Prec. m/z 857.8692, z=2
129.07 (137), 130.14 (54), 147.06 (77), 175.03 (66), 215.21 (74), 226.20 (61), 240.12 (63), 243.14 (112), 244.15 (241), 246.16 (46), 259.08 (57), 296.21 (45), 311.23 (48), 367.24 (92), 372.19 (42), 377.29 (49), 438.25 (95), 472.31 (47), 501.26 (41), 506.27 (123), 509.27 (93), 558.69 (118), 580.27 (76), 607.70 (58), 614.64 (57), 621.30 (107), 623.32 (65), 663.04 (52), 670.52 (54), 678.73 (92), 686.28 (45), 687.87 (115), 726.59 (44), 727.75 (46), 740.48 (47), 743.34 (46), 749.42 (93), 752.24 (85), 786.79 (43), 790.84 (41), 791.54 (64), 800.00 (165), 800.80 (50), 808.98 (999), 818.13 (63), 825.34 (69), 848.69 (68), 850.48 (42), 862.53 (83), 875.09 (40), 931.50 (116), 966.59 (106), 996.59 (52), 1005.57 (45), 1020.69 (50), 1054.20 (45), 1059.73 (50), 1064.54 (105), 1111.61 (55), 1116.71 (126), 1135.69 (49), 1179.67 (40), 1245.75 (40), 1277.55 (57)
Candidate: LEEEGQS(ph)LKDEMAR, probability 0.99
Mods: phosphorylation on S7
Elemental formula: C66H112N19O30PS
Calculated monoisotopic mass: 1713.7281 Da
Precursor error: -2.5 ppm
Intensity explained: 48%
Cleavages seen: 10 of 13
Taxon: Homo sapiens
Precursor neutral mass: 1713.724 Da
Fragment assignments:
129.07 137 ?
130.14 54 ?
147.06 77 ?
175.03 66 y1
215.21 74 a2
226.20 61 b2-NH3
240.12 63 ?
243.14 112 b2
244.15 241 ?
246.16 46 y2
259.08 57 ?
296.21 45 ?
311.23 48 ?
367.24 92 ?
372.19 42 b3
377.29 49 y3
438.25 95 ?
472.31 47 ?
501.26 41 b4
506.27 123 y4
509.27 93 ?
558.69 118 ?
580.27 76 ?
607.70 58 ?
614.64 57 ?
621.30 107 y5
623.32 65 y11-H3PO4^2
663.04 52 ?
670.52 54 ?
678.73 92 ?
686.28 45 ?
687.87 115 y12-H3PO4^2
726.59 44 ?
727.75 46 ?
740.48 47 ?
743.34 46 ?
749.42 93 y6
752.24 85 ?
786.79 43 ?
790.84 41 ?
791.54 64 ?
800.00 165 ?
800.80 50 ?
808.98 999 p-H3PO4^2
818.13 63 ?
825.34 69 a7
848.69 68 ?
850.48 42 ?
862.53 83 y7
875.09 40 ?
931.50 116 y8-H3PO4
966.59 106 b8
996.59 52 b9-H3PO4
1005.57 45 ?
1020.69 50 ?
1054.20 45 ?
1059.73 50 ?
1064.54 105 ?
1111.61 55 b10-H3PO4
1116.71 126 y10-H3PO4
1135.69 49 ?
1179.67 40 ?
1245.75 40 y11-H3PO4
1277.55 57 ?

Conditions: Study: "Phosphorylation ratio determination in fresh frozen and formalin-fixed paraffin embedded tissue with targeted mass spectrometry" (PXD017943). Taxonomy: Homo sapiens. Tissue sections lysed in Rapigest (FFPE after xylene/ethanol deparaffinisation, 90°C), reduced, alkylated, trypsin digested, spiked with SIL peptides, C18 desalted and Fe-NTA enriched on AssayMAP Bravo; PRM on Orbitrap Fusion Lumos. The measurements were made on Orbitrap Fusion Lumos. Fragments were measured at unit resolution, so match them within 0.5 m/z.